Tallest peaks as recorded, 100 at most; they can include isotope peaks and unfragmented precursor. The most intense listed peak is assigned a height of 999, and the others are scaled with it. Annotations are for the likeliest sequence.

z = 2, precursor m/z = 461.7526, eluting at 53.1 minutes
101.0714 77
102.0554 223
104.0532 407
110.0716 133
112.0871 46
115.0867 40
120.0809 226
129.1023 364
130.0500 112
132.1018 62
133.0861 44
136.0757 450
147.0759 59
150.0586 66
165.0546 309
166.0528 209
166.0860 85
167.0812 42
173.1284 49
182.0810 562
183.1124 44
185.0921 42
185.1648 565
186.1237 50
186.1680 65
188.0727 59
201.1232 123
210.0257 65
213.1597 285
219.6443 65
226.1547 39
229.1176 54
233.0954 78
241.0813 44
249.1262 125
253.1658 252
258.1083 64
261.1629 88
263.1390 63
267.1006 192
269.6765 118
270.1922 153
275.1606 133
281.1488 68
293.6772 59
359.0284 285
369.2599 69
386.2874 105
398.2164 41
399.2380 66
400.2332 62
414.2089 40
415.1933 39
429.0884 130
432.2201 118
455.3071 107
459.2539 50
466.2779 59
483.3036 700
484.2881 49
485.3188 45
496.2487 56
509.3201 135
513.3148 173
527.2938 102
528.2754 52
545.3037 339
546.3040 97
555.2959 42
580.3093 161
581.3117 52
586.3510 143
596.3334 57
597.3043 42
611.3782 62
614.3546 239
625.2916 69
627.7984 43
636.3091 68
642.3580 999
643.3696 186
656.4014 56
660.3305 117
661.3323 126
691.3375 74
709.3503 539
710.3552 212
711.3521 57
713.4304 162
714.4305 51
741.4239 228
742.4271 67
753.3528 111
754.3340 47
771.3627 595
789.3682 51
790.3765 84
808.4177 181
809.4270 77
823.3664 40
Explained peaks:
mz,ion
182.0810,y1+
281.1488,y2+
400.2332,b4+
513.3148,b5+
642.3580,b6+
741.4239,b7+
263.1390,y2-H2O+
485.3188,a5+
713.4304,a7+
102.0554,immonium E
112.0871,immonium R-NH3
136.0757,immonium Y
714.4305,a7+ isotope
742.4271,b7+ isotope
Best candidate: TARALEVY
Probability correct: 65%
Alternatives: another sequence or form 35%

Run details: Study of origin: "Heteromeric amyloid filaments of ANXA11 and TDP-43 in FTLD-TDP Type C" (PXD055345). The analysed material came from Homo sapiens. The sample: material: prefrontal cortex, sarkosyl-insoluble filament extract; clinical group: FTLD-TDP type C; extract: sarkosyl-insoluble, chymotrypsin digest; fraction: 2. Digestion: chymotrypsin. The mass spectrometer used was Q Exactive Plus, with HCD as the fragmentation method.